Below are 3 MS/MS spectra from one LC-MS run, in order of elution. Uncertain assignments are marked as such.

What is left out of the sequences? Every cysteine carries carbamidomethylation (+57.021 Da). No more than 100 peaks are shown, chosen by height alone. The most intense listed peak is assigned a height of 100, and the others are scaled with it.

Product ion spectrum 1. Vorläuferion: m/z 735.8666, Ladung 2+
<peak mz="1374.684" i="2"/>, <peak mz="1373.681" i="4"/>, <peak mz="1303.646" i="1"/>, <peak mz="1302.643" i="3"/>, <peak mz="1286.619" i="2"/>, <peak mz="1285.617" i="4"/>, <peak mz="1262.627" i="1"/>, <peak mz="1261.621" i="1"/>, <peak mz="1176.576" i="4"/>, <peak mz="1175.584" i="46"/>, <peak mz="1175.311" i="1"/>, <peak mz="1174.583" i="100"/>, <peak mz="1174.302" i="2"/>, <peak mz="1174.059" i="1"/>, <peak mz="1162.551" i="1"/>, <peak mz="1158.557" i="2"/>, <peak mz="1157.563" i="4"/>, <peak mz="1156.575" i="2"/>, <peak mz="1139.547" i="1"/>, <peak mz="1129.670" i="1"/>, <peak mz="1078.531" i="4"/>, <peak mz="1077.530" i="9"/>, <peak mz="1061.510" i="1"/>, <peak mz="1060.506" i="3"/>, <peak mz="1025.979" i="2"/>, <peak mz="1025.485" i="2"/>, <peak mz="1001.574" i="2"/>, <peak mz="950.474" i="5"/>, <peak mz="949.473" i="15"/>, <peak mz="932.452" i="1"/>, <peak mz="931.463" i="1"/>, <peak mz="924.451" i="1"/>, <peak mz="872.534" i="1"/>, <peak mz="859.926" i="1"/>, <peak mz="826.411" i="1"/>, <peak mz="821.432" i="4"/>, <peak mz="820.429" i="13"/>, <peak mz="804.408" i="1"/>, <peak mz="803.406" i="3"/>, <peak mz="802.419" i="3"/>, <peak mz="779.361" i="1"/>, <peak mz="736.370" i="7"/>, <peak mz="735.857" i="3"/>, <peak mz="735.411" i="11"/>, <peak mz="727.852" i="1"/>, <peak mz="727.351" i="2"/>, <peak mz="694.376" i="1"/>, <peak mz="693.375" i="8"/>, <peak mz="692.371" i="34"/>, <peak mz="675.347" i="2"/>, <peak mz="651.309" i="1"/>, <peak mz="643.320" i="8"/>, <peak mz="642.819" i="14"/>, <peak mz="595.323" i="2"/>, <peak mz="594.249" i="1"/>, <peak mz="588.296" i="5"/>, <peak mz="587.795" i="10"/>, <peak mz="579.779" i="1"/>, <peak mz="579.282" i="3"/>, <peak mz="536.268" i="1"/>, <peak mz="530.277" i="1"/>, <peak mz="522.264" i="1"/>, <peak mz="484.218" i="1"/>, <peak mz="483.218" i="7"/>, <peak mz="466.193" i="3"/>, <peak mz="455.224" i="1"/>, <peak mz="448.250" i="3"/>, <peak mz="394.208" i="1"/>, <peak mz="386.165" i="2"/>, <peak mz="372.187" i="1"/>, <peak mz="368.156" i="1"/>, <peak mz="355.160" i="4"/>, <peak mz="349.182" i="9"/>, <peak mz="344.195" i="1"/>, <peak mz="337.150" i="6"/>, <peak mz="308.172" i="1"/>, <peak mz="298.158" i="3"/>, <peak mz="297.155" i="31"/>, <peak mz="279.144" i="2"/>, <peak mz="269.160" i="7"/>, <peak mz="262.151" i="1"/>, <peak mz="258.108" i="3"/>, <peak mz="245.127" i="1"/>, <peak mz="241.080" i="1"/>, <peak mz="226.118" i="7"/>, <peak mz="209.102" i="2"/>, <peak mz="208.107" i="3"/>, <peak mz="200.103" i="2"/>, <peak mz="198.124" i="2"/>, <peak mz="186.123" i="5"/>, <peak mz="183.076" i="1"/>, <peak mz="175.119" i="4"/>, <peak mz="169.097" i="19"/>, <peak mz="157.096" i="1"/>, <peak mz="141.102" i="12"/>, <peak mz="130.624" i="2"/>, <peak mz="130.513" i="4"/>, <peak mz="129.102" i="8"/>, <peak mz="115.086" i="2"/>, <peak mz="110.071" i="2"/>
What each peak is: no ion series assigned
Proposed peptides: none found

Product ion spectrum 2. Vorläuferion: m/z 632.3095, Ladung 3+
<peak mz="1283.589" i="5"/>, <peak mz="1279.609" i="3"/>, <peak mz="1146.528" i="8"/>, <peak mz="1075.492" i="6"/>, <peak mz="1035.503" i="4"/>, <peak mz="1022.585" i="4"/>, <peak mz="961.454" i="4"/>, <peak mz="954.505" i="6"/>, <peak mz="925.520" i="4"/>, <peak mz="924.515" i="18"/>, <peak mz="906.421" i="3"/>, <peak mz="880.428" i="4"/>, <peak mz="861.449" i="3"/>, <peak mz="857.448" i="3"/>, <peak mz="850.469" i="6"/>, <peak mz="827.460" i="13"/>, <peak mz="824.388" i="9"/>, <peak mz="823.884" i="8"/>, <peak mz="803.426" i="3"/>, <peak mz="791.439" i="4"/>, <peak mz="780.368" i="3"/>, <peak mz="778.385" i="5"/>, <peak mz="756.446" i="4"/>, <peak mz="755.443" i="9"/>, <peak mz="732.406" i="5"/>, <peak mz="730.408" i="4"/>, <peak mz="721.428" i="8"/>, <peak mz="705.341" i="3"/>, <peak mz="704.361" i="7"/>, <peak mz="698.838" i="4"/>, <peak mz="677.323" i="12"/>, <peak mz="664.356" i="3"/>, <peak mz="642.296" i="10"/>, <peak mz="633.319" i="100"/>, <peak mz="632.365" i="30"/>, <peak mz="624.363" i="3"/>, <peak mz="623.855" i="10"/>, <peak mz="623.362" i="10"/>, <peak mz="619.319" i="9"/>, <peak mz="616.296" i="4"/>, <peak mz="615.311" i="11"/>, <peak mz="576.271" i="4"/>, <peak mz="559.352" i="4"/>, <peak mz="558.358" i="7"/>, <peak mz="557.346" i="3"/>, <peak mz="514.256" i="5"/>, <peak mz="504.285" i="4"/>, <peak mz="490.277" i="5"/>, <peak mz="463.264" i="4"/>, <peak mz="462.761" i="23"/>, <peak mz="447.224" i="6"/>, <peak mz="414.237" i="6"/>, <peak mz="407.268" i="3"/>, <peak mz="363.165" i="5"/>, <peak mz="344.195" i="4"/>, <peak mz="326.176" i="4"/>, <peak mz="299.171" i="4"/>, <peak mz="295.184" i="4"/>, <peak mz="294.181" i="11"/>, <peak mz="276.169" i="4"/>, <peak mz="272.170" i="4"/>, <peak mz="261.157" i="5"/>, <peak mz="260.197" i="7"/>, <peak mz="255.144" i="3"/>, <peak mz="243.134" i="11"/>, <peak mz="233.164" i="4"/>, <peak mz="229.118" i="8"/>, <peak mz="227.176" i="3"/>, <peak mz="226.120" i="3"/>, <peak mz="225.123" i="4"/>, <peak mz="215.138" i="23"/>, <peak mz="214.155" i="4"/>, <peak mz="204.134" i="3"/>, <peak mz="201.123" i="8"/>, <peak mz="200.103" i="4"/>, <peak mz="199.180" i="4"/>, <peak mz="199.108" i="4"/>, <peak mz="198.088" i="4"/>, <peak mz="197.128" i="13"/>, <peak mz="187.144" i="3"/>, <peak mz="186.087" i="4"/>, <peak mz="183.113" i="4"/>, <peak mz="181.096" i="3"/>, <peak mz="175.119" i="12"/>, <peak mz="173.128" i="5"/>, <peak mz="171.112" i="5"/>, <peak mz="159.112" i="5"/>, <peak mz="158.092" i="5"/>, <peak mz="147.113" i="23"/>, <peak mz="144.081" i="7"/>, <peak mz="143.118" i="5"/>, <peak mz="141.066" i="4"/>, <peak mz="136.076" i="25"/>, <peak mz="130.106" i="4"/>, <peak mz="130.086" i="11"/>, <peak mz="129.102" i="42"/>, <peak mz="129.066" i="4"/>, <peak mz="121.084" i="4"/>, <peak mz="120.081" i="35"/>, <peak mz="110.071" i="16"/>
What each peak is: no ion series assigned
Proposed peptides: no reliable match
Part of the spectrum fits: RLDEYTQEEIEAFPR, charge 3, m/z 632.64; its peaks: 175.119 y1 | 272.170 y2 | 490.277 y4 | 619.319 y5 | 677.323 b5 | 732.406 y6 | 861.449 y7

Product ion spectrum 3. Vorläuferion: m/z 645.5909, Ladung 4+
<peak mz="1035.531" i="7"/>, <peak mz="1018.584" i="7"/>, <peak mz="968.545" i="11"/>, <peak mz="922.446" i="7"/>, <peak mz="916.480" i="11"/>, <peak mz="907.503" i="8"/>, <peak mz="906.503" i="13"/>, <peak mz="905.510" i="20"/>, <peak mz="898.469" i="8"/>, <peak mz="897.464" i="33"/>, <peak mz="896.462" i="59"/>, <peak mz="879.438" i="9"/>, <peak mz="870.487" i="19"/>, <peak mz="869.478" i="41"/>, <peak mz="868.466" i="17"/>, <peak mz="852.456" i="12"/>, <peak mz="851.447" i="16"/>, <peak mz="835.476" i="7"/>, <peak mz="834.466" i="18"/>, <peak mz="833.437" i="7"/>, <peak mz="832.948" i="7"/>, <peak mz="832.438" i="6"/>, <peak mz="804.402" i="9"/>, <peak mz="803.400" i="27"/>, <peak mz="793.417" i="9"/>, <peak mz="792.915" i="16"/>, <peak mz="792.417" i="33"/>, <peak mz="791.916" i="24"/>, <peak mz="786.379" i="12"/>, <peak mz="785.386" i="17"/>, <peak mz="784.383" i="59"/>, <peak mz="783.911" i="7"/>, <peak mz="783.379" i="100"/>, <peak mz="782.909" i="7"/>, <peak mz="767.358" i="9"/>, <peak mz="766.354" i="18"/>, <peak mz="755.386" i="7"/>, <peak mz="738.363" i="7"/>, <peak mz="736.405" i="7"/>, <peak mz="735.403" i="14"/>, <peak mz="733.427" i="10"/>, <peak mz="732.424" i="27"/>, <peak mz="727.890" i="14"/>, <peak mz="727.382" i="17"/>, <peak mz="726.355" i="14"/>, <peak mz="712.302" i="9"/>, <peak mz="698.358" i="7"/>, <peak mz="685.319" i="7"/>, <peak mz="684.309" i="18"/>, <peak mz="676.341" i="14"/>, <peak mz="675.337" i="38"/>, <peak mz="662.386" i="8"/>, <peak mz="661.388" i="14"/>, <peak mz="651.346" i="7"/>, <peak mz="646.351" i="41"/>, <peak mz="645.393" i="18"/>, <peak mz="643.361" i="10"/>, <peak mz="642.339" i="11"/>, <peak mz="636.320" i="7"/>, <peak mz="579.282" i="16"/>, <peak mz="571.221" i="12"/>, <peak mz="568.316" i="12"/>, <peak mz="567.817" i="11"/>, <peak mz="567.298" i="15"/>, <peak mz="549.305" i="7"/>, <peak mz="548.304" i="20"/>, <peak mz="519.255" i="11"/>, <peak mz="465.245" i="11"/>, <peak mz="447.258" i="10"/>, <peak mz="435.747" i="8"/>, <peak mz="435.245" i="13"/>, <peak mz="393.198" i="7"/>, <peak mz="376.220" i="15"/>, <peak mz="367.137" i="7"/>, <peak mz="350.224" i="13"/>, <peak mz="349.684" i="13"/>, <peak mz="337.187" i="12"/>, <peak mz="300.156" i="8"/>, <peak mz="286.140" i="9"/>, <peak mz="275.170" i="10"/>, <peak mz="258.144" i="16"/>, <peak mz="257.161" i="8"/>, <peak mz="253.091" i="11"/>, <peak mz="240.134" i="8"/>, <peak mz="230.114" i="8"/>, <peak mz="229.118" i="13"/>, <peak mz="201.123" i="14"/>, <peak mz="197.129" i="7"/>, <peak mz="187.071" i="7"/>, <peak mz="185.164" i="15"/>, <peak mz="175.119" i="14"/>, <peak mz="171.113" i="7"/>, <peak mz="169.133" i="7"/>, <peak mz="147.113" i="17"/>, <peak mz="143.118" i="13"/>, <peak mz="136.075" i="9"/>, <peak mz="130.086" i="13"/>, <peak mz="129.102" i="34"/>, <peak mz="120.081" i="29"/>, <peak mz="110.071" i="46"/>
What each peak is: no ion series assigned
Proposed peptides: unassigned
Part of the spectrum fits: LPQPEAVVALLQGVQTDR, charge 3, m/z 645.36; its peaks: 175.119 y1 | 519.255 y4 | 675.337 y6 | 735.403 b7 | 803.400 y7 | 834.466 b8 | 905.510 b9 | 916.480 y8

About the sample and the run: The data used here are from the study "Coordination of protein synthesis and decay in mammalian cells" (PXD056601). The origin of the sample is Mus musculus. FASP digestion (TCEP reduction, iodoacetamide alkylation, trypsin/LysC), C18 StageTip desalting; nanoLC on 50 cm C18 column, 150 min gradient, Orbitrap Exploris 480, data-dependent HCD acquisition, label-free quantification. The enzyme used for digestion was trypsin. For these measurements the instrument was Orbitrap Exploris 480 and fragmentation was done by HCD.